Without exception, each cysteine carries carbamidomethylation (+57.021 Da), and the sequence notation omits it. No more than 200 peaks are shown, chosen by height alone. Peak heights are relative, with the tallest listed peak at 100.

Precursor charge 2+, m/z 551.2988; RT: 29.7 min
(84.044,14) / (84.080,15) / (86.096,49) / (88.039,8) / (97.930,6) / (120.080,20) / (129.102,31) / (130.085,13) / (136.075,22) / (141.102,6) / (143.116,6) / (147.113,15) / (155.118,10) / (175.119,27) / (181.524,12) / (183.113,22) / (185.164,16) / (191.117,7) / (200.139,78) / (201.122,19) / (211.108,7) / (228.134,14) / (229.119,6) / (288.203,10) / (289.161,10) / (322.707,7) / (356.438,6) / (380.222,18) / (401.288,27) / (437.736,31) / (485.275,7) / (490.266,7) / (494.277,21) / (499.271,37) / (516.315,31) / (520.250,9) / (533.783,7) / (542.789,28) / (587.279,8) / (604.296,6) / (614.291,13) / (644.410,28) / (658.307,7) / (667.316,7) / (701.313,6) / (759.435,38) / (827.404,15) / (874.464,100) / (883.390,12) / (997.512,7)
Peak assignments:
175.119	y1 +R
288.203	y2 +I
401.288	y3 +I
516.315	y4 +D
644.410	y5 +K
322.707	y5(2+)
759.435	y6 +D
380.222	y6(2+)
874.464	y7 +D
437.736	y7(2+)
494.277	y8(2+) +L
228.134	b2 +NL
701.313	b6
485.275	y8-18(2+)
211.108	b2-17
200.139	a2
542.789	p-17(2+)
201.122	int LD-28
229.119	int LD
84.080	Imm-K-17
86.096	Imm-L/I
88.039	Imm-D
Possible identities:
1) NLDDKDIIR 99%
Theoretical neutral mass: 1100.5826 Da; Species: Pisum sativum; Order not shown by the fragments: none

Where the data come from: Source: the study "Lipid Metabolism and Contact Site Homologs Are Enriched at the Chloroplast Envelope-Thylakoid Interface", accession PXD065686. This one is from Lathyrus oleraceus. Conditions of this sample: material: chloroplast membrane fraction; extract: sucrose gradient membrane fraction, in-gel tryptic digest. Digestion: trypsin. The instrument was Orbitrap Eclipse.